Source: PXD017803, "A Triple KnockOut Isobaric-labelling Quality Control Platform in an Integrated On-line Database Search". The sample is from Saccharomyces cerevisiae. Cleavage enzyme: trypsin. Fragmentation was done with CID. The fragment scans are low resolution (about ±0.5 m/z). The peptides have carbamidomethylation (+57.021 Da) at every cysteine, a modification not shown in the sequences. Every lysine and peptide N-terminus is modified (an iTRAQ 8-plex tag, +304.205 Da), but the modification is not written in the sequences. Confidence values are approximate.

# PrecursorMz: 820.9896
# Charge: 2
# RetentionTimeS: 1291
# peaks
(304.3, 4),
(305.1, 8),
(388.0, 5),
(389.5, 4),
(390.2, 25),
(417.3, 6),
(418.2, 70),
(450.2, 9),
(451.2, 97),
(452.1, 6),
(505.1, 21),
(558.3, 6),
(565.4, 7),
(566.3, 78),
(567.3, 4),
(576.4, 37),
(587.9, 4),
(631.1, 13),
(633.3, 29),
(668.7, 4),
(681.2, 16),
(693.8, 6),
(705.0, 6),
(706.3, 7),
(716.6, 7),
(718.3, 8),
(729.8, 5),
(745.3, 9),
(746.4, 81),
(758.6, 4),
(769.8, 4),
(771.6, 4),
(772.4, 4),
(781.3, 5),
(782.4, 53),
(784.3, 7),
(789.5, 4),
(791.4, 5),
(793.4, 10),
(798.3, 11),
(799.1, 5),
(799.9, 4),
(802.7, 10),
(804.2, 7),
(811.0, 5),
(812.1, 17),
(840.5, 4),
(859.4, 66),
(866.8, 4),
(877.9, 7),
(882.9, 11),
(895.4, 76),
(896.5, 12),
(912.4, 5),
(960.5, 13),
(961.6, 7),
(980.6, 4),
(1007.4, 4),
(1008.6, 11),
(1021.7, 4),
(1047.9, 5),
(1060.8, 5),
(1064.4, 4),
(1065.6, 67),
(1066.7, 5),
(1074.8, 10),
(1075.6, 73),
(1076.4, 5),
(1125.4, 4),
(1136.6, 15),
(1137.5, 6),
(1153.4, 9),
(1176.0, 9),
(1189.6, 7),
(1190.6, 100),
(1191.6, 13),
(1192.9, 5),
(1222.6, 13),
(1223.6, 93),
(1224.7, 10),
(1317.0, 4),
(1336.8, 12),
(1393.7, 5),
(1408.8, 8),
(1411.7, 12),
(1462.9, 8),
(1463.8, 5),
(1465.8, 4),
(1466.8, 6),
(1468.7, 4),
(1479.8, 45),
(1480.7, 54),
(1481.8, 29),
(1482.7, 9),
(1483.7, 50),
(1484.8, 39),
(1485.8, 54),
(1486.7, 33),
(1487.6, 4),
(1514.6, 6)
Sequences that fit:
#1 ISAGIITDDK (confidence 0.99)
Mods: only the fixed ones
Calculated monoisotopic mass: 1639.9606 Da
Error: +2.5 ppm
Explained intensity: 61%
Cleavages seen: 9 of 9
Precursor neutral mass: 1639.965 Da
Order not fixed by the main ion series: none
Fragment ions:
m/z 451.2: y1
m/z 566.3: y2
m/z 681.2: y3
m/z 782.4: y4
m/z 895.4: y5
m/z 1008.6: y6
m/z 1065.6: y7
m/z 1136.6: y8
m/z 1223.6: y9
m/z 418.2: b1
m/z 576.4: b3
m/z 633.3: b4
m/z 746.4: b5
m/z 859.4: b6
m/z 960.5: b7
m/z 1075.6: b8
m/z 1190.6: b9
m/z 558.3: b3-H2O
m/z 390.2: a1
m/z 505.1: b2 or y6^2
m/z 812.1: precursor-H2O^2
m/z 452.1: y1 M+1
m/z 567.3: y2 M+1
m/z 896.5: y5 M+1
m/z 961.6: b7 M+1
m/z 1066.7: y7 M+1
m/z 1076.4: b8 M+1
m/z 1137.5: y8 M+1
m/z 1191.6: b9 M+1
m/z 1224.7: y9 M+1